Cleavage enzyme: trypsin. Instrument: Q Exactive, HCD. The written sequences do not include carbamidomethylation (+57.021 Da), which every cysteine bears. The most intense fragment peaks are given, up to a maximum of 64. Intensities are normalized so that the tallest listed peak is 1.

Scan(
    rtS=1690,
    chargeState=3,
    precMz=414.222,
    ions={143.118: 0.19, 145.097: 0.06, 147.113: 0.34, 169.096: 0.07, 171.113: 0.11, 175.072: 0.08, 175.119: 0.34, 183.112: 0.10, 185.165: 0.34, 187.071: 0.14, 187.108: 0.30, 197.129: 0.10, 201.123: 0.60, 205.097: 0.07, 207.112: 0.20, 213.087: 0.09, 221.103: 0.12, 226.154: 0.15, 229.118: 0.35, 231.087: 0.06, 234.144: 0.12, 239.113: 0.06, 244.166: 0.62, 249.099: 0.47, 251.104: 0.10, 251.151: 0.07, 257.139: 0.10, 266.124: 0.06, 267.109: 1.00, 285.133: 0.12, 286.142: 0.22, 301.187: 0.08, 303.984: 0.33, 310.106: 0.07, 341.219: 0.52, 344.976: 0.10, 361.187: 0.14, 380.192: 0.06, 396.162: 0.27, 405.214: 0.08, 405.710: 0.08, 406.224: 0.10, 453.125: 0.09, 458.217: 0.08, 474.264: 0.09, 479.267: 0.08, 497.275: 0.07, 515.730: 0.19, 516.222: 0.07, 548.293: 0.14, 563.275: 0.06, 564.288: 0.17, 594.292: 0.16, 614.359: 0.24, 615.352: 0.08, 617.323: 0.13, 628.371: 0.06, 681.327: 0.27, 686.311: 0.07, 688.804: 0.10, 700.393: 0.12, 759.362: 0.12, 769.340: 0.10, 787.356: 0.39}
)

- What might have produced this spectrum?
  LGERDDTIPPK 99%

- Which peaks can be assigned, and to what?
  143.118 is a2, 147.113 is y1, 171.113 is b2, 226.154 is y2-H2O, 244.166 is y2, 286.142 is b5++, 341.219 is y3, 564.288 is y10++, 686.311 is b6, 759.362 is a7, 769.340 is b7-H2O, 787.356 is b7

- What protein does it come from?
  Calpastatin (CAST, P20811), residues 595 to 605 (not unique: other genes encoding it, 2).

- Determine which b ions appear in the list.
  b2, b5, b6 and b7.

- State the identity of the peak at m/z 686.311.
  That's b6 at m/z 686.311, in other words the first 6 residues (LGERDD), charge 1+.

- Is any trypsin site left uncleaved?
  The count is 1, after R4.